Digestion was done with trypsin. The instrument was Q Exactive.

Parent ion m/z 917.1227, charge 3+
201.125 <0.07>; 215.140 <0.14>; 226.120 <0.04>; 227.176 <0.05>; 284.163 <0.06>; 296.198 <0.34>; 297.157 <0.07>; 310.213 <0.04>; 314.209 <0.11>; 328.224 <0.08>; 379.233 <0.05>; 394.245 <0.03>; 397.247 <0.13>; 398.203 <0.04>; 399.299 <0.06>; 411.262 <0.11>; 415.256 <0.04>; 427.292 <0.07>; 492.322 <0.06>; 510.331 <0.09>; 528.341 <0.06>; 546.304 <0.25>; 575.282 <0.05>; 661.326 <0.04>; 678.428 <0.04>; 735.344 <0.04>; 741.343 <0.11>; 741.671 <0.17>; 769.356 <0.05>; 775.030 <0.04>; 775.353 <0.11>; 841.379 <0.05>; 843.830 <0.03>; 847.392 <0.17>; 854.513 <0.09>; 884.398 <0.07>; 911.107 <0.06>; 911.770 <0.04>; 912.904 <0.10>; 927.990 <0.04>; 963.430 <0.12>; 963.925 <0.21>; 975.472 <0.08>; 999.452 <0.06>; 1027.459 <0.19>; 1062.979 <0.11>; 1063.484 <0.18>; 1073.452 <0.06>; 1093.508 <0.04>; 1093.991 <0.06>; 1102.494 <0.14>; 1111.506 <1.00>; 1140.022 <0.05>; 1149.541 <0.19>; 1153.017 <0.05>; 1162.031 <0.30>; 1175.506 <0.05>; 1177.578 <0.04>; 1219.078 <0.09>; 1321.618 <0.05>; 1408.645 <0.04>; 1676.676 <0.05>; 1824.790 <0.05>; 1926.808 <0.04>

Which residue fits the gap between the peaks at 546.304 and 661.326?
Observed 115.022, residue mass 115.027, matched to aspartate (D).

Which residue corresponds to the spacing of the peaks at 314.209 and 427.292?
The distance between the peaks is 113.083, which fits the residue mass of leucine or isoleucine (L/I), 113.084.

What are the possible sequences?
VTLLTPAGATGSGGGTSGDSSKGEDKQDR
P(correct): 99%

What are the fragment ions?
y24^2+ = 1111.506 | b3-H2O = 296.198 | y25^2+ = 1162.031 | y4 = 546.304 | y20^2+ iso1 = 963.925 | y22^2+ = 1027.459 | y10 = 1149.541 | y23^2+ iso1 = 1063.484 | y7 = 847.392 | int(TL) = 215.140 | y24-H2O^2+ = 1102.494 | y20^2+ = 963.430 | b3 = 314.209 | y15-NH3^2+ = 775.353 | y23^2+ = 1062.979 | y19^2+ = 912.904 | b5-H2O = 510.331 | int(TLL) = 328.224 | y8 = 975.472 | y18^2+ = 884.398 | int(PAGA) = 297.157 | b2 = 201.125 | b4 = 427.292 | b5 = 528.341 | precursor-H2O^3+ = 911.107 | a4 = 399.299 | b25-NH3^2+ = 1093.991 | y10^2+ = 575.282 | y12 = 1321.618 | int(LL) = 227.176 | y25-H2O^2+ = 1153.017 | y19 = 1824.790 | y5 = 661.326 | y13 = 1408.645 | b25-H2O^2+ = 1093.508 | int(TLL-H2O) = 310.213 | int(PAG) = 226.120 | b7-H2O = 678.428 | int(PAGAT) = 398.203

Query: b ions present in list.
b2, b3, b4 and b5.

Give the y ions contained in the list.
y4, y5, y7, y8, y10, y12, y13, y18, y19, y20, y22, y23, y24 and y25.

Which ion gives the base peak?
The peak at m/z 1111.506 comes from y24^2+, that is, the last 24 residues (PAGATGSGGGTSGDSSKGEDKQDR), charge 2+.